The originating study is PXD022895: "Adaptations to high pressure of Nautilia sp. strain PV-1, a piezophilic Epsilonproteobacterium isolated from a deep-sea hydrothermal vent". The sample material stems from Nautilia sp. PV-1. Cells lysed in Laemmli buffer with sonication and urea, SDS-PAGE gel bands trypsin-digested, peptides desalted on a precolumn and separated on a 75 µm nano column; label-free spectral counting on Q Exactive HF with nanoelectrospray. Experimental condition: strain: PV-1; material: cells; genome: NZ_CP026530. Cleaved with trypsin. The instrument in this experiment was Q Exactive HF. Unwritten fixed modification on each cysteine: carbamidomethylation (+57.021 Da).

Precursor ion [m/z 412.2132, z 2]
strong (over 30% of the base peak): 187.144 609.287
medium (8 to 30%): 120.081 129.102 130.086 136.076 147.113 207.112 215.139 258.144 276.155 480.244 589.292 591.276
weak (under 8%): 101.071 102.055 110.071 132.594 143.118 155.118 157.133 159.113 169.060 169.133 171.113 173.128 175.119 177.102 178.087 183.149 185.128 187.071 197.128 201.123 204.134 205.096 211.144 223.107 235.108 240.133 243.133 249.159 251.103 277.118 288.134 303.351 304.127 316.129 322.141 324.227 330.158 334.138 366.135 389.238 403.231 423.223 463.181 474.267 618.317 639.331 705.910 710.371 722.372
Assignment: TLEGFEK (0.99)
PTMs: none
Calculated monoisotopic mass: 822.4123 Da
Error: -0.6 ppm
Matched intensity: 68%
Cleavages seen: 6 of 6
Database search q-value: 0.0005
Protein: Carboxynorspermidine/carboxyspermidine decarboxylase (nspC, B9L7D6)
Residues: 176-182
Peak identities: 102.06 immonium E | 120.08 immonium F | 129.10 y1-H2O | 130.09 y1-NH3 | 147.11 y1 | 169.06 int EG-H2O | 177.10 int GF-CO | 187.07 int EG | 187.14 a2 | 197.13 b2-H2O | 205.10 int GF | 215.14 b2 | 243.13 int LE | 258.14 y2-H2O | 276.16 y2 | 277.12 int FE | 316.13 int EGF-H2O | 334.14 int EGF | 423.22 y3 | 463.18 int EGFE | 480.24 y4 | 591.28 y5-H2O | 609.29 y5 | 722.37 y6